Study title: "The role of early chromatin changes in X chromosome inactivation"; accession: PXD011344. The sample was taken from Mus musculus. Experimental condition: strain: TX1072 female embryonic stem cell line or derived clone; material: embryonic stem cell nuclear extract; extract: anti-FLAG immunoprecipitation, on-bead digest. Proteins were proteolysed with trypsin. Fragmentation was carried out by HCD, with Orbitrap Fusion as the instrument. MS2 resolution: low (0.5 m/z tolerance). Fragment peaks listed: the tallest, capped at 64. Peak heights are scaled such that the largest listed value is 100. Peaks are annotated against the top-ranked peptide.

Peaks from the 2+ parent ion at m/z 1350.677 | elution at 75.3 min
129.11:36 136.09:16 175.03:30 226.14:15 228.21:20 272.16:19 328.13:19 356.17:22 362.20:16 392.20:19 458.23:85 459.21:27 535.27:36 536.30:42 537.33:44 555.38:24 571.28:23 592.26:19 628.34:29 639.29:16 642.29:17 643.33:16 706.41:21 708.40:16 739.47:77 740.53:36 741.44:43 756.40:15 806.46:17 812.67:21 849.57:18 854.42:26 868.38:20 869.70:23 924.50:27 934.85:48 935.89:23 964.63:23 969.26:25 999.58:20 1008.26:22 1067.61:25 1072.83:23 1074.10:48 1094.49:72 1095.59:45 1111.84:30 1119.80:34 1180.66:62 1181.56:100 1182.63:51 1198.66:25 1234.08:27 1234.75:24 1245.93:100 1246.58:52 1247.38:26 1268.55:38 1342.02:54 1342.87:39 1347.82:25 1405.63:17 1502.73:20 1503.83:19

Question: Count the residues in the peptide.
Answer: The peptide is 24 residues long.

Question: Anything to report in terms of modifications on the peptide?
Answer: No, none to report.

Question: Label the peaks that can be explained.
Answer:
* 175.03 = y1
* 458.23 = y3
* 571.28 = y4
* 642.29 = y5
* 739.47 = y6
* 868.38 = y7
* 1094.49 = y9
* 1181.56 = y10
* 1268.55 = y11
* 1405.63 = y12
* 1502.73 = y13
* 228.21 = b2
* 356.17 = b3
* 555.38 = b5
* 741.44 = b6
* 854.42 = b7
* 1111.84 = b10
* 1198.66 = b11
* 537.33 = b5-H2O
* 924.50 = b8-NH3
* 1180.66 = b11-H2O
* 328.13 = a3
* 1342.02 = precursor-H2O++
* 459.21 = y3 isotope
* 740.53 = y6 isotope
* 1095.59 = y9 isotope
* 1182.63 = y10 isotope
* 1503.83 = y13 isotope

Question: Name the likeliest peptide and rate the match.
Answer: VQQAQWLSGLSPHSSPEEPALPWR [secure, 99%]

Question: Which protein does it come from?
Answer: Tastin (Troap, B7ZNG4), residues 328 to 351.